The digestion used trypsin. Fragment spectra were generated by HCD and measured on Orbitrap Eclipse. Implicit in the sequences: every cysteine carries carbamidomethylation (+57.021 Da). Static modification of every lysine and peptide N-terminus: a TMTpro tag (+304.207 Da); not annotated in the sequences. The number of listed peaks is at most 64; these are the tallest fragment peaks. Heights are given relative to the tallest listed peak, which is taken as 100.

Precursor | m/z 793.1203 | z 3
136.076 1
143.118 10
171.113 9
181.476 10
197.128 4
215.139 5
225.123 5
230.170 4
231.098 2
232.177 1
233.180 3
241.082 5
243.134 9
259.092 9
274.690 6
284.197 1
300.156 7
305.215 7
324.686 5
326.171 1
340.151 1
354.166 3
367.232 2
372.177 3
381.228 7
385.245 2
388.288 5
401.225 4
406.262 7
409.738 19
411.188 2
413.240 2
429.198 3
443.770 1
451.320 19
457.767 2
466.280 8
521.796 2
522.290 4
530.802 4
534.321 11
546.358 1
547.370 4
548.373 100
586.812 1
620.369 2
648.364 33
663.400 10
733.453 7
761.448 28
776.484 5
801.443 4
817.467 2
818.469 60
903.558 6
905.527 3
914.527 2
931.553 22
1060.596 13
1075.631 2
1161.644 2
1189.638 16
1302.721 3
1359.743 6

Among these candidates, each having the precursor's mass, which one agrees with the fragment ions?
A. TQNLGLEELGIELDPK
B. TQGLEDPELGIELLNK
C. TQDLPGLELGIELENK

TQNLGLEELGIELDPK, listed as A. The matched b and y ions number 17 for A, 3 for B and 3 for C.

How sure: secure
Peaks accounted for: 451.320 is y1, 548.373 is y2, 274.690 is y2(2+), 663.400 is y3, 776.484 is y4, 905.527 is y5, 1075.631 is y7, 406.262 is b1, 534.321 is b2, 648.364 is b3, 761.448 is b4, 818.469 is b5, 931.553 is b6, 1060.596 is b7, 1189.638 is b8, 1302.721 is b9, 1359.743 is b10, 801.443 is b5-NH3, 914.527 is b6-NH3, 620.369 is a3, 733.453 is a4, 903.558 is a6, 1161.644 is a8, 143.118 is int. LG-CO, 171.113 is int. LG, 215.139 is int. LE-CO, 225.123 is int. LE-H2O, 231.098 is int. EE-CO, 241.082 is int. EE-H2O, 243.134 is int. LE, 259.092 is int. EE, 284.197 is int. LGL, 300.156 is int. GLE, 326.171 is int. LDP, 354.166 is int. LEE-H2O, 372.177 is int. LEE, 413.240 is int. LGLE, 429.198 is int. GLEE, 305.215 is tag ion